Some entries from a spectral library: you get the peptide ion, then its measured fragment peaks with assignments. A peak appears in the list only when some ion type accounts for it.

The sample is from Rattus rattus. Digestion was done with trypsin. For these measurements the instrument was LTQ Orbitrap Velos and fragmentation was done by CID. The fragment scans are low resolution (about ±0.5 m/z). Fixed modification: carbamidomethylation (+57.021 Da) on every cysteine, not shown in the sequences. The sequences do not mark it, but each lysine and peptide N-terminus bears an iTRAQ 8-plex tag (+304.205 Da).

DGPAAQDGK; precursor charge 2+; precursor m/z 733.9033
pico 376.38 intens. 5 "y4(2+)"
pico 420.33 intens. 100 "b1"
pico 421.44 intens. 8 "b1 M+1"
pico 433.40 intens. 5 "y1-18"
pico 451.40 intens. 6 "y1"
pico 460.34 intens. 4 "b2-17"
pico 477.36 intens. 17 "b2"
pico 508.43 intens. 83 "y2"
pico 509.45 intens. 21 "y2 M+1"
pico 617.44 intens. 5 "a4"
pico 623.53 intens. 8 "y3"
pico 645.58 intens. 10 "b4"
pico 822.62 intens. 5 "y5"
pico 844.57 intens. 8 "b6"
pico 941.59 intens. 6 "b7-18"
pico 959.62 intens. 39 "b7"
pico 960.67 intens. 19 "b7 M+1"
pico 990.76 intens. 20 "y7"
pico 991.90 intens. 6 "y7 M+1"
pico 1030.69 intens. 4 "y8-17"
pico 1047.70 intens. 42 "y8"
pico 1048.63 intens. 17 "y8 M+1"
Estimated confidence: very strong, 99%

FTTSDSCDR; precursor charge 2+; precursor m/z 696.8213
pico 273.32 intens. 4 "y2-17"
pico 424.30 intens. 12 "a1"
pico 452.33 intens. 41 "b1"
pico 453.39 intens. 7 "b1 M+1"
pico 520.29 intens. 5 "y4-17"
pico 535.33 intens. 10 "b2-18"
pico 537.17 intens. 100 "y4"
pico 538.21 intens. 21 "y4 M+1"
pico 553.30 intens. 5 "b2"
pico 652.45 intens. 7 "y5"
pico 739.37 intens. 7 "y6"
pico 840.45 intens. 11 "y7"
pico 841.41 intens. 7 "y7 M+1"
pico 856.56 intens. 41 "b5"
pico 857.55 intens. 25 "b5 M+1"
pico 941.51 intens. 34 "y8"
pico 942.48 intens. 14 "y8 M+1"
pico 1218.61 intens. 11 "b8"
pico 1219.65 intens. 5 "b8 M+1"
Estimated confidence: very strong, 99%

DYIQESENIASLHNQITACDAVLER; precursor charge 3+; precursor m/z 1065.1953
pico 420.29 intens. 44 "b1"
pico 583.33 intens. 26 "b2"
pico 587.40 intens. 61 "y5"
pico 588.52 intens. 14 "y5 M+1"
pico 696.47 intens. 35 "b3"
pico 697.45 intens. 12 "b3 M+1"
pico 699.04 intens. 29 "b9(2+)"
pico 702.47 intens. 11 "y6"
pico 764.17 intens. 20 "y13(2+)"
pico 824.56 intens. 27 "b4"
pico 825.57 intens. 15 "b4 M+1"
pico 862.54 intens. 23 "y7"
pico 903.39 intens. 15 "b13(2+)"
pico 933.57 intens. 35 "y8"
pico 934.56 intens. 16 "y8 M+1"
pico 953.60 intens. 34 "b5"
pico 954.62 intens. 14 "b5 M+1"
pico 960.39 intens. 25 "b14(2+)"
pico 1023.96 intens. 19 "b15(2+)"
pico 1034.61 intens. 100 "y9"
pico 1035.61 intens. 45 "y9 M+1"
pico 1080.77 intens. 10 "b16(2+)"
pico 1122.35 intens. 13 "b17-18(2+)"
pico 1147.63 intens. 48 "y10"
pico 1148.66 intens. 31 "y10 M+1"
pico 1169.65 intens. 15 "b7"
pico 1170.64 intens. 10 "b7 M+1"
pico 1258.75 intens. 20 "y11-17"
pico 1259.66 intens. 12 "y11-17 M+1"
pico 1275.65 intens. 35 "y11"
pico 1276.66 intens. 23 "y11 M+1"
pico 1283.57 intens. 40 "b8"
pico 1284.62 intens. 20 "b8 M+1"
pico 1304.48 intens. 34 "b20(2+)"
pico 1372.71 intens. 11 "y12-17"
pico 1388.10 intens. 29 "y24(2+)"
pico 1389.73 intens. 74 "y12"
pico 1390.72 intens. 46 "y12 M+1"
pico 1396.75 intens. 38 "b9"
pico 1397.71 intens. 14 "b9 M+1"
pico 1467.75 intens. 27 "b10"
pico 1468.75 intens. 17 "b10 M+1"
pico 1526.77 intens. 39 "y13"
pico 1527.83 intens. 46 "y13 M+1"
pico 1536.77 intens. 11 "b11-18"
pico 1537.72 intens. 15 "b11-17"
pico 1554.91 intens. 13 "b11"
pico 1649.88 intens. 29 "b12-18"
pico 1650.80 intens. 15 "b12-18 M+1"
pico 1726.86 intens. 13 "y15"
pico 1727.84 intens. 13 "y15 M+1"
pico 1797.88 intens. 13 "y16"
Estimated confidence: very strong, 99%

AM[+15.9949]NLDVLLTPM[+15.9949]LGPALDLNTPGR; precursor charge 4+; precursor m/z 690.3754
pico 376.13 intens. 16 "b1"
pico 544.33 intens. 30 "y5"
pico 637.28 intens. 17 "b3"
pico 657.15 intens. 18 "y6"
pico 734.52 intens. 100 "y14(2+)"
pico 754.32 intens. 13 "y7-18"
pico 772.28 intens. 23 "y7"
pico 784.99 intens. 93 "y15(2+)"
pico 841.51 intens. 50 "y16(2+)"
pico 844.42 intens. 47 "b13-18(2+)"
pico 865.22 intens. 42 "b5"
pico 866.35 intens. 23 "b5 M+1"
pico 898.35 intens. 19 "y17(2+)"
pico 964.22 intens. 43 "b6"
pico 965.18 intens. 27 "b6 M+1"
pico 1004.99 intens. 12 "y19(2+)"
pico 1042.40 intens. 13 "b17-18(2+)"
pico 1077.26 intens. 16 "b7"
Estimated confidence: very strong, 98%